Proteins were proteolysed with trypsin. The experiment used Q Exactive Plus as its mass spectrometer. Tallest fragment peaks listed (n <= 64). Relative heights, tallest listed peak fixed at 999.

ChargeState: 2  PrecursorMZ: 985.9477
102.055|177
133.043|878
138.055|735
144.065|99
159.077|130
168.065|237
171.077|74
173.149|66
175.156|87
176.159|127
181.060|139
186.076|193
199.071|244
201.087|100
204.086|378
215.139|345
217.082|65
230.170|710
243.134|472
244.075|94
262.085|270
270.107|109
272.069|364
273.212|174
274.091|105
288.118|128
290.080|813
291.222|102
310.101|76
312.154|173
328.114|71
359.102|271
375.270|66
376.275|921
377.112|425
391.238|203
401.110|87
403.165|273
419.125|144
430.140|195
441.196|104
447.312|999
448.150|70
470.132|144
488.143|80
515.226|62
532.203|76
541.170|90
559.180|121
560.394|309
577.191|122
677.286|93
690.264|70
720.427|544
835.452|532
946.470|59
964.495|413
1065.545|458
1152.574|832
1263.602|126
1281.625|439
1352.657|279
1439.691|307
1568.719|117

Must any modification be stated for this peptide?
Yes, it bears carbamidomethylation on C3, carbamidomethylation on C12 and a TMT 6/10/11-plex tag on K15.

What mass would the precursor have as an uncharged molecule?
Result 1969.881 Da; calc: (m/z − 1.00728) × 2.

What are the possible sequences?
IEC(+57.02)ESAESTEDC(+57.02)IAK(+229.16)
Estimated probability: 0.99

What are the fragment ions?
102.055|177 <imm(E)>
133.043|878 <imm(C(cam))>
138.055|735 <?>
144.065|99 <?>
159.077|130 <int. SA>
168.065|237 <?>
171.077|74 <?>
173.149|66 <?>
175.156|87 <?>
176.159|127 <?>
181.060|139 <?>
186.076|193 <?>
199.071|244 <int. ES-18>
201.087|100 <int. AE>
204.086|378 <?>
215.139|345 <a2>
217.082|65 <int. ES>
230.170|710 <intact tag>
243.134|472 <b2>
244.075|94 <?>
262.085|270 <int. EC(+57.02)-28>
270.107|109 <int. ESA-18>
272.069|364 <int. EC(+57.02)-18>
273.212|174 <?>
274.091|105 <?>
288.118|128 <int. ESA>
290.080|813 <int. EC(+57.02)>
291.222|102 <?>
310.101|76 <?>
312.154|173 <?>
328.114|71 <?>
359.102|271 <int. C(+57.02)ES-18>
375.270|66 <?>
376.275|921 <y1>
377.112|425 <int. C(+57.02)ES>
391.238|203 <?>
401.110|87 <int. EC(+57.02)E-18>
403.165|273 <b3>
419.125|144 <int. EC(+57.02)E>
430.140|195 <?>
441.196|104 <?>
447.312|999 <y2>
448.150|70 <int. C(+57.02)ESA>
470.132|144 <?>
488.143|80 <?>
515.226|62 <?>
532.203|76 <b4>
541.170|90 <?>
559.180|121 <?>
560.394|309 <y3>
577.191|122 <?>
677.286|93 <?>
690.264|70 <?>
720.427|544 <y4>
835.452|532 <y5>
946.470|59 <?>
964.495|413 <y6>
1065.545|458 <y7>
1152.574|832 <y8>
1263.602|126 <y9-18>
1281.625|439 <y9>
1352.657|279 <y10>
1439.691|307 <y11>
1568.719|117 <y12>

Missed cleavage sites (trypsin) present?
Count: 0.

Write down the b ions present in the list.
b2, b3 and b4.

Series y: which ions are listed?
y1, y2, y3, y4, y5, y6, y7, y8, y9, y10, y11 and y12.

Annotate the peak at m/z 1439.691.
What appears at m/z 1439.691 is y11, namely the last 11 residues (SAESTEDCIAK), charge 1+.